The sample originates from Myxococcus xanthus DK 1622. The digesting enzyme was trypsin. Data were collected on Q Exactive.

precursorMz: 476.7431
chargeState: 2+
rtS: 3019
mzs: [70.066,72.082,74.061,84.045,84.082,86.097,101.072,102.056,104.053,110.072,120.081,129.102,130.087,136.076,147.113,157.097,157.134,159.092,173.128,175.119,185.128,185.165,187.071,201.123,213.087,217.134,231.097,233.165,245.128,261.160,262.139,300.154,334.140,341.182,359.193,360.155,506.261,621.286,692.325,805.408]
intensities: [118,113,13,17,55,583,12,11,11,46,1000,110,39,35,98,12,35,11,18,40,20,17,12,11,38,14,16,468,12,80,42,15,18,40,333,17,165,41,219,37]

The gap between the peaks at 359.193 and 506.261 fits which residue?
A residue mass of 147.068, that of phenylalanine (F), matches the observed gap of 147.068.

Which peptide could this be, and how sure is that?
FLADFPDK
Match probability: 0.99

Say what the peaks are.
70.066: imm. P, 84.082: imm. K-NH3, 86.097: imm. L/I, 120.081: imm. F, 129.102: y1-H2O, 130.087: y1-NH3, 147.113: y1, 157.134: internal LA-CO, 185.128: internal LA, 187.071: internal AD, 213.087: internal PD, 217.134: internal FP-CO, 233.165: a2, 245.128: internal FP, 261.160: b2, 262.139: y2, 300.154: internal LAD, 334.140: internal ADF, 341.182: y3-H2O, 359.193: y3, 360.155: internal DFP, 506.261: y4, 621.286: y5, 692.325: y6, 805.408: y7

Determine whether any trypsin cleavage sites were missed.
None were missed.

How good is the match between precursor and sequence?
The calculated m/z comes out at 476.7424, for an error of +1.5 ppm.

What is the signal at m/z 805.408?
The peak at m/z 805.408 is assigned to y7, which represents the last 7 residues (LADFPDK), charge 1+.